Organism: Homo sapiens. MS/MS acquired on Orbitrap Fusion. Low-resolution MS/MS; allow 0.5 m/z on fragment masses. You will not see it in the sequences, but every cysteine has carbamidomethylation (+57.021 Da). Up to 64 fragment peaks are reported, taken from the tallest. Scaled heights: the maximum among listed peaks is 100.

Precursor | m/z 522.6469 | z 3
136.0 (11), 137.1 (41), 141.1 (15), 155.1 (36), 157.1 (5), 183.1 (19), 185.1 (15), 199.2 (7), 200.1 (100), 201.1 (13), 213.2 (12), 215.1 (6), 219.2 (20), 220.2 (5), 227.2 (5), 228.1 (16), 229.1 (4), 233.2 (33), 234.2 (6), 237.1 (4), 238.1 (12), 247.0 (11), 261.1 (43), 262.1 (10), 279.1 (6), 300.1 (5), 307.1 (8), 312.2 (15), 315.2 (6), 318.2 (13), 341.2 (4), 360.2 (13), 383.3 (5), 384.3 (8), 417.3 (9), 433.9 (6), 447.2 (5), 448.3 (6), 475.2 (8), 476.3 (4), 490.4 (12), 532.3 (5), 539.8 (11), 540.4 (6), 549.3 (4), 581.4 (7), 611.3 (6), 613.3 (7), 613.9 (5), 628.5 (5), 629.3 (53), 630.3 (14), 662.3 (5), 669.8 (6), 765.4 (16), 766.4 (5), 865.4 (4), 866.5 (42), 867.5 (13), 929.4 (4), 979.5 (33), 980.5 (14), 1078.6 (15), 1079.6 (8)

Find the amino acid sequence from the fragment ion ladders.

Precursor: m/z 522.6469; charge: 3+; neutral mass: 1564.919 Da.

The y ions, taken from the C-terminus, build up from water plus a proton (19.018):
y 155.1: +136.1 = a gap of unknown composition
y 318.2: +163.1 = Y
y 417.3: +99.1 = V
y 532.3: +115.0 = D
y 629.3: +97.0 = P
y 765.4: +136.1 = a gap of unknown composition
y 866.5: +101.1 = T
y 979.5: +113.0 = L/I
y 1078.6: +99.1 = V
Intact peptide (MH+) less the final y ion: 487.3 = a gap of unknown composition

For the b series, read from the N-terminus and start from a proton (1.007):
b2 228.1: +227.1 = maybe A + R, or K/Q + V, or L/I + N; order not shown
b3 341.2: +113.1 = L/I

Given the precursor mass, the b ion at 341.2 and the y ion at 1078.6 break bonds that are 147.1 apart: F

Together the steps give <227.1>LFVLT<136.1>PDVY<136.1>, with each open stretch written as its mass. I and L are not distinguished.

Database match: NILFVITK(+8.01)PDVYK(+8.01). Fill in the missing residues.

- NI: calculated 227.127, observed 227.1
- K(+8.01): calculated 136.109, observed 136.1
- K(+8.01): calculated 136.109, observed 136.1
Peptide mass: 1564.920 Da (calculated).

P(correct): 99%
Peak annotations:
200.1  a2
629.3  y5
866.5  y7
137.1  y1-H2O
155.1  y1
979.5  y8
765.4  y6
228.1  b2
1078.6  y9
630.3  y5+i
980.5  y8+i
318.2  y2
360.2  y9³⁺
867.5  y7+i
490.4  y8²⁺
539.8  y9²⁺
136.0  immonium Y
417.3  y3
1079.6  y9+i
613.3  y10²⁺
669.8  y11²⁺
611.3  y5-H2O
433.9  y7²⁺
315.2  y5²⁺
532.3  y4
766.4  y6+i
383.3  y6²⁺
300.1  y2-H2O
341.2  b3